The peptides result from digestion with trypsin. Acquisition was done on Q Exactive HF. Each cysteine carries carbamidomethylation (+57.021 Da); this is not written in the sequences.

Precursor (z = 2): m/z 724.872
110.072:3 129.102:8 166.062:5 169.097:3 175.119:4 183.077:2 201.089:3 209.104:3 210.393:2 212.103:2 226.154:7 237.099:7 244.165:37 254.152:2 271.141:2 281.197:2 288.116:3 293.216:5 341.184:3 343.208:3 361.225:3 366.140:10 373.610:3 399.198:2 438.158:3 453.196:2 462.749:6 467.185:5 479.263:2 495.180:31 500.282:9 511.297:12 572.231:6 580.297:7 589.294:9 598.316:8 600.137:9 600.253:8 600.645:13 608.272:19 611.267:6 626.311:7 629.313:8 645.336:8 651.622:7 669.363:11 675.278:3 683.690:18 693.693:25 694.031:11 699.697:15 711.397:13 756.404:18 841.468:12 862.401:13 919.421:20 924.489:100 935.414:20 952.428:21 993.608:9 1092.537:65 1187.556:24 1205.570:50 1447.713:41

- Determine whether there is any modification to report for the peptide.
  Yes, it carries formylation on the N-terminus.

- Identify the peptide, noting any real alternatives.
  (fo)-HAEELKESPGVPK
Conf.: probable

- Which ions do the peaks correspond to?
  Imm-H (110.072); y1-H2O (129.102); b1 (166.062); a2 (209.104); y2-H2O (226.154); b2 (237.099); y2 (244.165); internal PGV (254.152); internal SPGV (341.184); b3 (366.140); a4 (467.185); b4 (495.180); y11-NH3(2+) (598.316); b5 (608.272); y8 (841.468); b8-NH3 (935.414); b8 (952.428); b11-H2O (1187.556); b11 (1205.570)

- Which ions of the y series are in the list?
  y2 and y8.

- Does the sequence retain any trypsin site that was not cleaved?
  No cut occurred after K6, so the count is 1.

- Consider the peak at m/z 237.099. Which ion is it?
  The peak at m/z 237.099 is the ion b2, which here means the first 2 residues (HA), charge 1+.